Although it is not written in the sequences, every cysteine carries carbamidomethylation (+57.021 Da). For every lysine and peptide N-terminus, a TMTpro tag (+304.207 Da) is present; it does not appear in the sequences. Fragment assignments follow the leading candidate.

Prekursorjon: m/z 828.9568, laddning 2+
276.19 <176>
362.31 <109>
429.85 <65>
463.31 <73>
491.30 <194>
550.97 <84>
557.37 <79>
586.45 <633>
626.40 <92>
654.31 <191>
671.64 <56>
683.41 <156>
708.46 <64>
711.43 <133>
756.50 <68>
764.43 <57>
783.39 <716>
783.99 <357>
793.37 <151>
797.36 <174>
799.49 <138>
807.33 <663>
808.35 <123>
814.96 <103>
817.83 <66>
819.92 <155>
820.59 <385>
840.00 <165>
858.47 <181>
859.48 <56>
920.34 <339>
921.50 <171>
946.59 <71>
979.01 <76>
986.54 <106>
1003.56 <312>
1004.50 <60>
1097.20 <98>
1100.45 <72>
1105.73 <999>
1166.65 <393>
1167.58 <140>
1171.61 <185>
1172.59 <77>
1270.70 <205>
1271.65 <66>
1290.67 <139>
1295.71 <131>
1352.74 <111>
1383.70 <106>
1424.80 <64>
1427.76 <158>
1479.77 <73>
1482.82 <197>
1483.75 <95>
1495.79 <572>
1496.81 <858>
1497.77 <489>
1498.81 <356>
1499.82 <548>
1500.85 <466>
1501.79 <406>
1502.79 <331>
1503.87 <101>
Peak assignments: y5 = 557.37, y6 = 671.64, y7 = 799.49, y8 = 946.59, y9 = 1003.56, y10 = 1166.65, y11 = 1295.71, b1 = 362.31, b2 = 491.30, b3 = 654.31, b4 = 711.43, b5 = 858.47, b6 = 986.54, b7 = 1100.45, b8 = 1171.61, b9 = 1270.70, b10 = 1383.70, b11 = 1482.82, a2 = 463.31, a3 = 626.40, a4 = 683.41, p-18^2 = 819.92, b5 iso1 = 859.48, y9 iso1 = 1004.50, y10 iso1 = 1167.58, b8 iso1 = 1172.59, b9 iso1 = 1271.65, b11 iso1 = 1483.75
Peptide candidates:
- GEYGFQNAVLVR - 99%
Modified residues: only the fixed ones
Chemical formula: C69[13C]7H118N18[15N]2O21
Calculated mass: 1655.8956 Da
Cleavages seen: 11 of 11
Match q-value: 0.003
Protein's organism: Rattus norvegicus
Peptide ends: one end was not made by the enzyme
Residues whose order the peaks leave open: none

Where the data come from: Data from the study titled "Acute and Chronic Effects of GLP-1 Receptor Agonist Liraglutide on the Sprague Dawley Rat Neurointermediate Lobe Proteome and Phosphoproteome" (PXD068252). Sample source (organism): Rattus norvegicus. The sample: material: neurointermediate lobe of pituitary; strain: Sprague Dawley; fraction: 12. Enzyme used for proteolysis: trypsin. Fragmentation: CID; instrument: Orbitrap Fusion Lumos. The fragment scans are low resolution (about ±0.5 m/z).